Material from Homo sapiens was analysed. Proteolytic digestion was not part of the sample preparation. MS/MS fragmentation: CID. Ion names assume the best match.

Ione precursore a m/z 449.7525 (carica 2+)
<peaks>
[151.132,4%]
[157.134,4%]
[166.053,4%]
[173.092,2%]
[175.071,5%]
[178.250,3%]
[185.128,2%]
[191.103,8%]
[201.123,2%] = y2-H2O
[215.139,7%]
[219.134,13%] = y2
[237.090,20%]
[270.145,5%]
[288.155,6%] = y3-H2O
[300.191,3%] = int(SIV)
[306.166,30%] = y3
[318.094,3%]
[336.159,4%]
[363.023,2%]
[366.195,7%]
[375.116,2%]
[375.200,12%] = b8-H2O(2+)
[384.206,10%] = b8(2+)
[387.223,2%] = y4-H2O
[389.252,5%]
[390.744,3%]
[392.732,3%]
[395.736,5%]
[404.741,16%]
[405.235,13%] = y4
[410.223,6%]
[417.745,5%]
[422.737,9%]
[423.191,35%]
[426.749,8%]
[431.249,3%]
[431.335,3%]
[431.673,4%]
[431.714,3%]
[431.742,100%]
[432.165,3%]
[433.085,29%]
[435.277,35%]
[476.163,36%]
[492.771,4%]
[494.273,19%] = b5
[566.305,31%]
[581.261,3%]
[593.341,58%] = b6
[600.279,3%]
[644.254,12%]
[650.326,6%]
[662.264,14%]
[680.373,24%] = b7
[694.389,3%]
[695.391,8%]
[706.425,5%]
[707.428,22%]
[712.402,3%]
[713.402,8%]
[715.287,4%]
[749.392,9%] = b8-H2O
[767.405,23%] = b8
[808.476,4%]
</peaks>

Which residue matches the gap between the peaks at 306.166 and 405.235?
Taking the difference yields 99.069, in agreement with valine (V), residue mass 99.068.

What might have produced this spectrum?
GHSIVVSSL
Confidence in the match: confident